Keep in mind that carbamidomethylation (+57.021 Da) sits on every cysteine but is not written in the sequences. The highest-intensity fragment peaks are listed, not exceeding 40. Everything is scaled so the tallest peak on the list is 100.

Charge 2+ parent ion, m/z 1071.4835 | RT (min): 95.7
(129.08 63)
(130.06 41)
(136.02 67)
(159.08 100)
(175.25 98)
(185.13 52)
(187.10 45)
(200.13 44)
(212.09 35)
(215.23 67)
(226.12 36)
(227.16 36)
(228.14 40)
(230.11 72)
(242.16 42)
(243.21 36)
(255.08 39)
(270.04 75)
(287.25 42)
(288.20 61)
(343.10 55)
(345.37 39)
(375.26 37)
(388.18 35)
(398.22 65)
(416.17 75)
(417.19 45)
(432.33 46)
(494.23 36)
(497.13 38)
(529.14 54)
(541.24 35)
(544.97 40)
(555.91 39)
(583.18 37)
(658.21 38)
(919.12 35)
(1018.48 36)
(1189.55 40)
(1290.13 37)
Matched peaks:
| m/z | ion |
|---|---|
| 175.25 | y1 |
| 345.37 | y3 |
| 432.33 | y4 |
| 1189.55 | y10 |
| 187.10 | b2 |
| 288.20 | b3 |
| 416.17 | b4 |
| 529.14 | b5 |
| 228.14 | y2-H2O |
| 270.04 | b3-H2O |
| 398.22 | b4-H2O |
| 159.08 | a2 |
| 388.18 | a4 |
| 136.02 | imm(Y) |
Hits: {"DATQIFGGYGFM[Oxidation]NEYSVAR": "very likely, 90%"}
Error: +0.0 ppm | Explained intensity: 43%

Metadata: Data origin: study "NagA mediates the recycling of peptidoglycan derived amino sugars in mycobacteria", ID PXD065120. The sample originates from Mycolicibacterium smegmatis. Sample conditions: material: whole cells; medium: Middlebrook 7H9; time: mid-exponential phase (OD600 0.8); genotype: nagA deletion mutant. Protease used: trypsin. Note that the instrument was Orbitrap Fusion. Fragments were measured at unit resolution, so match them within 0.5 m/z.